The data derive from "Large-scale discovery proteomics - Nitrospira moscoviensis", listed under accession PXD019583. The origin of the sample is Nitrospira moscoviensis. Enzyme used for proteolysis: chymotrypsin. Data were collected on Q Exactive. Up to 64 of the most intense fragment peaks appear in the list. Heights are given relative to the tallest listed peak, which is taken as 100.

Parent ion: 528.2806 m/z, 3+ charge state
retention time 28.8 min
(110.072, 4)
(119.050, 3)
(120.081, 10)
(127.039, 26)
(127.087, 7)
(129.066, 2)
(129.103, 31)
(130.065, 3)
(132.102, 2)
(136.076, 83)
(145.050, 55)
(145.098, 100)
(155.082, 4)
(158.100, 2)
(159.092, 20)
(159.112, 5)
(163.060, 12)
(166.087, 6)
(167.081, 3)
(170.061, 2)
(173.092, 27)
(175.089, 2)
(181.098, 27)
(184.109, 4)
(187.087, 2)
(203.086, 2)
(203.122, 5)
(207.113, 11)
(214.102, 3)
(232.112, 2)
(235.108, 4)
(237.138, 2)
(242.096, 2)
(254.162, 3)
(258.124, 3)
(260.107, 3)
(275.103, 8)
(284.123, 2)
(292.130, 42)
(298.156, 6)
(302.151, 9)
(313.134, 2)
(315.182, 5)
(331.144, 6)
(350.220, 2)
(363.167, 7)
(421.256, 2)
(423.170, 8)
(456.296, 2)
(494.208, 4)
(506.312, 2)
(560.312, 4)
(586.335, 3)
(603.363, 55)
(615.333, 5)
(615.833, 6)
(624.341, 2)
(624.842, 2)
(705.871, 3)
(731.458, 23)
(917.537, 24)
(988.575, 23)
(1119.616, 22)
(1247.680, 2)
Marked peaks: 120.081 [imm(F)], 136.076 [imm(Y)], 145.098 [a2], 155.082 [b2-18], 159.092 [imm(W)], 166.087 [y1], 173.092 [b2], 175.089 [internal-MA-28], 203.086 [internal-MA], 207.113 [internal-AY-28], 232.112 [internal-QM-28], 235.108 [internal-AY], 254.162 [internal-PR], 258.124 [internal-AW], 260.107 [internal-QM], 292.130 [internal-YQ], 315.182 [internal-WK], 331.144 [internal-QMA], 363.167 [internal-AYQ], 423.170 [internal-YQM], 494.208 [internal-AYQM], 506.312 [y4], 560.312 [y9(2+)], 586.335 [y5-17], 603.363 [y5], 615.833 [y10-17(2+)], 624.341 [y10(2+)], 624.842 [y10(2+) isotope], 705.871 [y11(2+)], 731.458 [y6], 917.537 [y7], 988.575 [y8], 1119.616 [y9], 1247.680 [y10]
Best candidate: TAYQMAWKPRLAF (99%)
PTMs: none; Molecular formula: C75H111N19O17S; Error: +4.6 ppm; Explained intensity: 68%; Bonds covered: 9 of 12; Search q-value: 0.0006; From protein: Alginate export domain-containing protein (NITMOv2_4425, A0A0K2GIM6); Residues: 400-412; Observed mass: 1581.820 Da; Residues whose order the peaks leave open: T1-A2, R10-A12